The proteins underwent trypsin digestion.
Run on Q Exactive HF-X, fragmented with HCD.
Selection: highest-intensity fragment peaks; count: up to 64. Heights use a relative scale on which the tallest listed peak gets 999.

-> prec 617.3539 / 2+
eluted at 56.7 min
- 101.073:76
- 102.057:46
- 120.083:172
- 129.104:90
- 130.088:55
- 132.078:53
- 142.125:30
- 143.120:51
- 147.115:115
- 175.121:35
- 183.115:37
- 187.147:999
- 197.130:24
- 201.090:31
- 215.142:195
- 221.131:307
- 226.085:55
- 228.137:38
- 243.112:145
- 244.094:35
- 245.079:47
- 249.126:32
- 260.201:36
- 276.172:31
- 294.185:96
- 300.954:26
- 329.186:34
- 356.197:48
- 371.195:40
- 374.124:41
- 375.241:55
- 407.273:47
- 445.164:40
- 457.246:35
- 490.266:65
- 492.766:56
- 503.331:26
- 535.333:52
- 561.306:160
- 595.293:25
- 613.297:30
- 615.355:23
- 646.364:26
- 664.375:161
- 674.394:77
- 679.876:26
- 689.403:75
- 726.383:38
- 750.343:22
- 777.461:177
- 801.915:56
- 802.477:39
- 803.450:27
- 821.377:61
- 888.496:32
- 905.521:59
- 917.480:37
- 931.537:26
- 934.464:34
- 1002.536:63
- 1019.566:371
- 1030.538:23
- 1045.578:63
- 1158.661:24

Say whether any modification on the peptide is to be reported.
No, none to report.

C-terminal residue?
Lysine (K)

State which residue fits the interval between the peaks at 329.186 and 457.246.
They sit 128.060 apart, and that matches glutamine (Q) (residue mass 128.059).

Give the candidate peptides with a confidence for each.
TINQIEQLFK (secure, 99%)

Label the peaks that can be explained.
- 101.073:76 immonium Q
- 102.057:46 immonium E
- 120.083:172 immonium F
- 129.104:90 y1-H2O
- 130.088:55 y1-NH3
- 132.078:53 unknown
- 142.125:30 unknown
- 143.120:51 unknown
- 147.115:115 y1
- 175.121:35 unknown
- 183.115:37 unknown
- 187.147:999 a2
- 197.130:24 b2-H2O
- 201.090:31 unknown
- 215.142:195 b2
- 221.131:307 unknown
- 226.085:55 unknown
- 228.137:38 internal IN
- 243.112:145 internal NQ
- 244.094:35 unknown
- 245.079:47 unknown
- 249.126:32 unknown
- 260.201:36 unknown
- 276.172:31 y2-H2O
- 294.185:96 y2
- 300.954:26 unknown
- 329.186:34 b3
- 356.197:48 internal INQ
- 371.195:40 internal QIE
- 374.124:41 unknown
- 375.241:55 unknown
- 407.273:47 y3
- 445.164:40 unknown
- 457.246:35 b4
- 490.266:65 unknown
- 492.766:56 unknown
- 503.331:26 unknown
- 535.333:52 y4
- 561.306:160 unknown
- 595.293:25 unknown
- 613.297:30 unknown
- 615.355:23 unknown
- 646.364:26 y5-H2O
- 664.375:161 y5
- 674.394:77 unknown
- 679.876:26 unknown
- 689.403:75 unknown
- 726.383:38 unknown
- 750.343:22 unknown
- 777.461:177 y6
- 801.915:56 unknown
- 802.477:39 unknown
- 803.450:27 unknown
- 821.377:61 unknown
- 888.496:32 y7-NH3
- 905.521:59 y7
- 917.480:37 unknown
- 931.537:26 unknown
- 934.464:34 unknown
- 1002.536:63 y8-NH3
- 1019.566:371 y8
- 1030.538:23 unknown
- 1045.578:63 unknown
- 1158.661:24 unknown
Looks chimeric with: KTFDEEALNELADSIR, charge 3, m/z 617.65; its peaks: y1 at 175.121; y3 at 375.241; y4 at 490.266; y5 at 561.306; y6 at 674.394; b6 at 750.343; b7 at 821.377; y8 at 917.480; b8 at 934.464